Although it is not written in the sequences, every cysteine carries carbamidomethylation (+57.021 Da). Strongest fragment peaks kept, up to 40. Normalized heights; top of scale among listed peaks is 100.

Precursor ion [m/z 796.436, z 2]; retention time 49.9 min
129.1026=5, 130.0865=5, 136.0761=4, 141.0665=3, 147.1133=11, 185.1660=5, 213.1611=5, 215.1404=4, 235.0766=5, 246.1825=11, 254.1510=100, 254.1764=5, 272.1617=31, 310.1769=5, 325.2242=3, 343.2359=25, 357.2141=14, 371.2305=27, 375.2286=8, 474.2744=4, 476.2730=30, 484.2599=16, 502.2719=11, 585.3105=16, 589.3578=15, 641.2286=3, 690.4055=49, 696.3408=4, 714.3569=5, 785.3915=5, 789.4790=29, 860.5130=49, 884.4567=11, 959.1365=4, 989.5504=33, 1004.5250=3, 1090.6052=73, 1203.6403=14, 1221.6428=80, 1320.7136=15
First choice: GTLVMTEAVTLTEVK (99%)
Modified residues: none
Theoretical neutral mass: 1590.8539 Da
Explained intensity: 95%
From protein: Armadillo repeat-containing X-linked protein 4 (ARMCX4, Q5H9R4)
Location: 122-136
Fragment assignments:
129.1026=5 = y(1)-H2O, 130.0865=5 = y(1)-NH3, 136.0761=4 = none, 141.0665=3 = b(2)-H2O, 147.1133=11 = y(1), 185.1660=5 = int LV-CO, 213.1611=5 = int LV, 215.1404=4 = int TL, 235.0766=5 = none, 246.1825=11 = y(2), 254.1510=100 = b(3)-H2O, 254.1764=5 = none, 272.1617=31 = b(3), 310.1769=5 = none, 325.2242=3 = none, 343.2359=25 = a(4), 357.2141=14 = y(3)-H2O, 371.2305=27 = b(4), 375.2286=8 = y(3), 474.2744=4 = a(5), 476.2730=30 = y(4), 484.2599=16 = b(5)-H2O, 502.2719=11 = b(5), 585.3105=16 = b(6)-H2O, 589.3578=15 = y(5), 641.2286=3 = none, 690.4055=49 = y(6), 696.3408=4 = none, 714.3569=5 = b(7)-H2O, 785.3915=5 = b(8)-H2O, 789.4790=29 = y(7), 860.5130=49 = y(8), 884.4567=11 = b(9)-H2O, 959.1365=4 = none, 989.5504=33 = y(9), 1004.5250=3 = none, 1090.6052=73 = y(10), 1203.6403=14 = y(11)-H2O, 1221.6428=80 = y(11), 1320.7136=15 = y(12)

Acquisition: In terms of species, the sample is from Homo sapiens. The data were collected using HCD fragmentation.